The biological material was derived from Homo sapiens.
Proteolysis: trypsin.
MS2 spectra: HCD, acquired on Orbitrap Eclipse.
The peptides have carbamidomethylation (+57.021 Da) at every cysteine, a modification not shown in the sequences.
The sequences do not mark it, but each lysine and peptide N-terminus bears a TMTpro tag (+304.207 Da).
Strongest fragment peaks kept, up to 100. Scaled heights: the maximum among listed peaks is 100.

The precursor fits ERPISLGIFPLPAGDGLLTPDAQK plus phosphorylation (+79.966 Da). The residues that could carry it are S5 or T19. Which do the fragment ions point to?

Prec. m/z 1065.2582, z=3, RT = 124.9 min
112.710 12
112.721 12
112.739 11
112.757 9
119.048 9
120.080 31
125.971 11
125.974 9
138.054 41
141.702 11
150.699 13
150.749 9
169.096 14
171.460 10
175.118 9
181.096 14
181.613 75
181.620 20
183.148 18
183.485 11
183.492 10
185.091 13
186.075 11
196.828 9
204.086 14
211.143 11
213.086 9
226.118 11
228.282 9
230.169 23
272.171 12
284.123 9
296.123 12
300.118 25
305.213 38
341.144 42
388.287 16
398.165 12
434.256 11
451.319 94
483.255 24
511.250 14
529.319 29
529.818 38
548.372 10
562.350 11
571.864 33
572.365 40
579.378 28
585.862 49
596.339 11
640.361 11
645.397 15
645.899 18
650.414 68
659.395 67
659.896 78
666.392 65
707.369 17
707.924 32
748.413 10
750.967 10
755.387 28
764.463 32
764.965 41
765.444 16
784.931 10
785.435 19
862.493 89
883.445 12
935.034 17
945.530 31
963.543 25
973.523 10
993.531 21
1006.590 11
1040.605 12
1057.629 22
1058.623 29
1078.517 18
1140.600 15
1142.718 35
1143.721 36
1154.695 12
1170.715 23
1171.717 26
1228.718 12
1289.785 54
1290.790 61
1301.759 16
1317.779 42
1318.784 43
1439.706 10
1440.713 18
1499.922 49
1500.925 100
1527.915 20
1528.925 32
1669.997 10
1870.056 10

When tested against b8^2 at 585.862, b9^2 at 659.395 and b9 at 1317.779, the placement at T19 holds and the placement at S5 does not. Position of the modification: T19. Written out: ERPISLGIFPLPAGDGLLT[Phospho]PDAQK.

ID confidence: very strong, 99%
Assignments:
ion	m/z
y1	451.32
y5	862.49
b9^2+i	659.90
y3	650.41
b9^2	659.40
a9+i	1290.79
a9	1289.79
b8^2	585.86
a11	1499.92
b9+i	1318.78
PAGD internal	341.14
b9	1317.78
b11^2+i	764.97
whole tag	305.21
b7^2+i	529.82
a8+i	1143.72
a8	1142.72
b10^2	707.92
b11^2	764.46
b11+i	1528.93
y6-H3PO4	945.53
imm(F)	120.08
b7^2	529.32
y7-H3PO4	1058.62
y2	579.38
b8+i	1171.72
y16-H3PO4^2	963.54
b8	1170.72
b7	1057.63
b11	1527.92
y13-H3PO4^2+i	785.44
y4	765.44
PAGDGL internal	511.25
b7-NH3	1040.61
y9-H3PO4	1228.72
PAGDG internal	398.17
PAG internal	226.12
y2-NH3	562.35
b1	434.26
y13-H3PO4^2	784.93
y4-NH3	748.41
PDA internal	284.12